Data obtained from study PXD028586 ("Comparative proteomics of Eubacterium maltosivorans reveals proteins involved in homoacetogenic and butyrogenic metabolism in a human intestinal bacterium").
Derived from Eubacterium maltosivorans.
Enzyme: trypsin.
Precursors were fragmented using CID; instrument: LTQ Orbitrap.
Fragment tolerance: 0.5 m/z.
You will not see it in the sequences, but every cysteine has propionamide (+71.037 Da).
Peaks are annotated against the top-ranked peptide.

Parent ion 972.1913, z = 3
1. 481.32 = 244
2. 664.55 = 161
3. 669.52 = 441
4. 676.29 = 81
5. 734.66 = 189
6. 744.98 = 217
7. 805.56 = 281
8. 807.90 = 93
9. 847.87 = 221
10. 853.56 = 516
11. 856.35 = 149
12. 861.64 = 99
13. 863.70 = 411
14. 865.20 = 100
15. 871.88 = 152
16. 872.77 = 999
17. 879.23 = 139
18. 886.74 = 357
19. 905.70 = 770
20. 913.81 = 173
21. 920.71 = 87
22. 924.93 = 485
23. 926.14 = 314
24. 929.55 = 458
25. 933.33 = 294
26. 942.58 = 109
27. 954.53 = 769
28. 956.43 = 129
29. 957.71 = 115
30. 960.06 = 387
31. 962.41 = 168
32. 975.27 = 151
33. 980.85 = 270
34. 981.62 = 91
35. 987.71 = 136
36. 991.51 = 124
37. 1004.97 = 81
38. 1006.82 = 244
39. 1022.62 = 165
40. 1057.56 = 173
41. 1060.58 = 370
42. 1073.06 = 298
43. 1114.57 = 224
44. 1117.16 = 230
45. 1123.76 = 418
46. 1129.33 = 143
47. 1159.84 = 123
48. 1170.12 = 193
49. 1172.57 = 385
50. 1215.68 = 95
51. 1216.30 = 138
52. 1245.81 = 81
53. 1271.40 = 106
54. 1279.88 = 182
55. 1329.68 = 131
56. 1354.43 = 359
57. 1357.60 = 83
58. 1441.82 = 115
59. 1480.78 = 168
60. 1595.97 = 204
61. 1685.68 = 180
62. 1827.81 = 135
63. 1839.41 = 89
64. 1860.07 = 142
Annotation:
- y11, 1245.81
- y14(2+) +QKL, 807.90
- y16(2+) +GA, 871.88
- y17(2+) +N(deam), 929.55
- y19(2+) +AD, 1022.62
- y20(2+) +T, 1073.06
- y21(2+) +T, 1123.76
- y23(2+) +LA, 1215.68
- y24(2+) +Q, 1279.88
- y25(2+) +V, 1329.68
- y25(3+), 886.74
- y26(2+) +G, 1357.60
- y26(3+), 905.70
- b7, 669.52
- b10 +TTA, 942.58
- b11 +D, 1057.56
- b12 +N(deam), 1172.57
- y17-H2O(2+), 920.71
- y24(3+) or b9-H2O, 853.56
Rank 1: TVGVQLATTADN(deam)GAQKLKEQTGTNVQIK [likely, 80%]
Measured neutral mass: 2913.552 Da